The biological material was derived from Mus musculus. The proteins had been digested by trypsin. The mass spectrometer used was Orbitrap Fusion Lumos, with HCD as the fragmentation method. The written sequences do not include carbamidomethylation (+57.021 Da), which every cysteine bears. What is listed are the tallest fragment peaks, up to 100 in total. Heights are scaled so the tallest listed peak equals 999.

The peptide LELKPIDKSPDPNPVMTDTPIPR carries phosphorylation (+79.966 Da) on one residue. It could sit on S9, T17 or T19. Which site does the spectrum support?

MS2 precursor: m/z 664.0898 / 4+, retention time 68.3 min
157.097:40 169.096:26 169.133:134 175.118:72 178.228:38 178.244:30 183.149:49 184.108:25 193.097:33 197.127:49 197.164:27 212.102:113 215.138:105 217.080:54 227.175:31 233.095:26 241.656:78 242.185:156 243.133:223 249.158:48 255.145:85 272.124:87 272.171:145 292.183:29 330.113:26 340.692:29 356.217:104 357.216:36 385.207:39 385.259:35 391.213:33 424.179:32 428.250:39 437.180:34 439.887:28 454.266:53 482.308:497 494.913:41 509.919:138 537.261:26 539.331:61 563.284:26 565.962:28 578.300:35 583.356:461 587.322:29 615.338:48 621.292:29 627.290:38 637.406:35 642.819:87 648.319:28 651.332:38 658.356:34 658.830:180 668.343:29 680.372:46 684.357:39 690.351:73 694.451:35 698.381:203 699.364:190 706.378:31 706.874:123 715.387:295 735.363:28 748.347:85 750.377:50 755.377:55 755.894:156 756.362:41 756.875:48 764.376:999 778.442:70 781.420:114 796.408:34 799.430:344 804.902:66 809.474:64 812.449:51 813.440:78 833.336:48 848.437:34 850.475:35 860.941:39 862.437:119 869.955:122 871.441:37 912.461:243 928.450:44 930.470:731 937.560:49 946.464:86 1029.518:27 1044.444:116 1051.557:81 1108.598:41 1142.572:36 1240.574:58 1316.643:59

site: S9 | peptide: LELKPIDKS(ph)PDPNPVMTDTPIPR. Looking at b13++ at 764.376, y7+ at 799.430 and y8+ at 930.470, the match is with S9, not with T17. The assignment to S9 agrees with y5+ at 583.356, b13++ at 764.376 and y8+ at 930.470, while the assignment to T19 does not.

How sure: 0.99
Peak annotations:
int. PV-CO 169.133
y1+ 175.118
int. PN-CO 184.108
int. PV 197.127
int. PN 212.102
a2+ 215.138
int. TD 217.080
int. MT 233.095
y4++ 241.656
int. LK 242.185
b2+ 243.133
y2-NH3+ 255.145
y2+ 272.171
y5++ 292.183
y6-H2O++ 340.692
b3+ 356.217
y3+ 385.259
y7-H2O++ 391.213
int. PDPN 424.179
int. KPID 454.266
y4+ 482.308
b13+++ 509.919
y5+ 583.356
b11++ 658.830
y6-H2O+ 680.372
b6+ 694.451
y6+ 698.381
b13-H3PO4++ 715.387
b13-H2O++ 755.377
b13++ 764.376
y7-H2O+ 781.420
y7+ 799.430
b7+ 809.474
b15-H3PO4++ 813.440
b15++ 862.437
y8-H2O+ 912.461
y8+ 930.470
b8+ 937.560
b11+ 1316.643